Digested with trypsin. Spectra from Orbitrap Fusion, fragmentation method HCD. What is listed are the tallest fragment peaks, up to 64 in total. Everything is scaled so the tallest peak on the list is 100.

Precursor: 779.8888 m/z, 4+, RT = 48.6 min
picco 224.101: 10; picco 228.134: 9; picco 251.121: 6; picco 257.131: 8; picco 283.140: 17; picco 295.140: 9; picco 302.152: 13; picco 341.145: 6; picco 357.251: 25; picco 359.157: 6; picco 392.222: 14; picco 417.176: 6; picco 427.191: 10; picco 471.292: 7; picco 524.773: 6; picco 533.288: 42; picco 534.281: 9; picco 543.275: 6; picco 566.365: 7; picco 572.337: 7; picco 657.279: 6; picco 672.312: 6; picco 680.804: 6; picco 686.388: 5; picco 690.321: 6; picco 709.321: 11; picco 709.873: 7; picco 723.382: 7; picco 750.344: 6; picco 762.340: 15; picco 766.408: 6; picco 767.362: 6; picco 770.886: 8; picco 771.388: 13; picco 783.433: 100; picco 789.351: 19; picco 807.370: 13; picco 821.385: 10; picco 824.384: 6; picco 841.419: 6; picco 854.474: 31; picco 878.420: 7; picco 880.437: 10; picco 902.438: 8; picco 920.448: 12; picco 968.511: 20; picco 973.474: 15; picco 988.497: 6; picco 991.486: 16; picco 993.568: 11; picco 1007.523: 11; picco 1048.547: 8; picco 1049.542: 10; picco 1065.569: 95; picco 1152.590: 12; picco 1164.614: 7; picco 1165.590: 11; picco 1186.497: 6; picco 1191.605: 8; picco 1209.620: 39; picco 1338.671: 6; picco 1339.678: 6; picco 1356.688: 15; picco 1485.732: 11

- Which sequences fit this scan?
    GLMFDATAIAINAGDGLEFGSPNAPNTNPLK: near certain

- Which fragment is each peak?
  357.251 y3, 471.292 y4, 572.337 y5, 686.388 y6, 783.433 y7, 392.222 y7++, 854.474 y8, 968.511 y9, 1065.569 y10, 533.288 y10++, 1152.590 y11, 1209.620 y12, 1356.688 y13, 1485.732 y14, 302.152 b3, 807.370 b8, 920.448 b9, 991.486 b10, 766.408 y7-NH3, 1048.547 y10-NH3, 524.773 y10-NH3++, 1191.605 y12-H2O, 1338.671 y13-H2O, 1339.678 y13-NH3, 789.351 b8-H2O, 902.438 b9-H2O, 973.474 b10-H2O, 228.134 internal IN, 283.140 internal PNA, 359.157 internal DATA, 427.191 internal PNTN, 1049.542 y10-NH3 isotope

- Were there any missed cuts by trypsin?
  No missed cleavages.

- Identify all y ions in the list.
  y3, y4, y5, y6, y7, y8, y9, y10, y11, y12, y13 and y14.

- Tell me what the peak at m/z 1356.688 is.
  The peak at m/z 1356.688 is the ion y13, which here means the last 13 residues (FGSPNAPNTNPLK), charge 1+.